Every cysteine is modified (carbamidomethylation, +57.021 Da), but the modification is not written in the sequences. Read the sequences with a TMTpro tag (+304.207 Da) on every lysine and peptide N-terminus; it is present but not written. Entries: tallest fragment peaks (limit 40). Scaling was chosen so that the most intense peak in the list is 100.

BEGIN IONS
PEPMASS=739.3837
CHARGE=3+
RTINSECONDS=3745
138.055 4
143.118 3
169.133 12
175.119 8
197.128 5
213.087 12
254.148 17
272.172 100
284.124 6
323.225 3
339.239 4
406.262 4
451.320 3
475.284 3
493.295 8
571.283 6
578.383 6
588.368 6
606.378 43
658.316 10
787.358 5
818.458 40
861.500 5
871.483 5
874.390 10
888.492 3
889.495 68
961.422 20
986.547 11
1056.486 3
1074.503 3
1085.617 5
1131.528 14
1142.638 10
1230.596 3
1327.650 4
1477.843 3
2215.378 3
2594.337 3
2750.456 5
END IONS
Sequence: TSLPDAPVGISSESPSDPR (secure)
Mods: only the fixed ones
Calculated mass: 2215.1293 Da
Precursor error: -0.0 ppm
Cleavages seen: 15 of 18
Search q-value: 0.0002
Precursor neutral mass: 2215.129 Da
Residues whose order the peaks leave open: P4-D5, P15-D17
Annotation:
| m/z | ion |
|---|---|
| 169.133 | internal PV-CO |
| 175.119 | y1 |
| 197.128 | internal PV |
| 213.087 | internal PD |
| 254.148 | internal PVG |
| 272.172 | y2 |
| 284.124 | internal PDA |
| 406.262 | b1 |
| 475.284 | b2-H2O |
| 493.295 | b2 |
| 571.283 | y5 |
| 578.383 | a3 |
| 588.368 | b3-H2O |
| 606.378 | b3 |
| 658.316 | y6 |
| 787.358 | y7 |
| 818.458 | b5 |
| 861.500 | a6 |
| 871.483 | b6-H2O |
| 874.390 | y8 |
| 889.495 | b6 |
| 961.422 | y9 |
| 986.547 | b7 |
| 1056.486 | y10-H2O |
| 1074.503 | y10 |
| 1085.617 | b8 |
| 1131.528 | y11 |
| 1142.638 | b9 |
| 1230.596 | y12 |
| 1327.650 | y13 |

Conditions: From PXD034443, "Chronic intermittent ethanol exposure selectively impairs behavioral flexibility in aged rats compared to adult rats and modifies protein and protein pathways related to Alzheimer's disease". Sample organism: Rattus norvegicus. Conditions of this sample: material: hippocampus; time: aged (70 weeks old at start); tmt mix: ethanol gavage and water gavage rats; fraction: 16. The proteins were cleaved with trypsin. Instrument for these spectra: Q Exactive HF.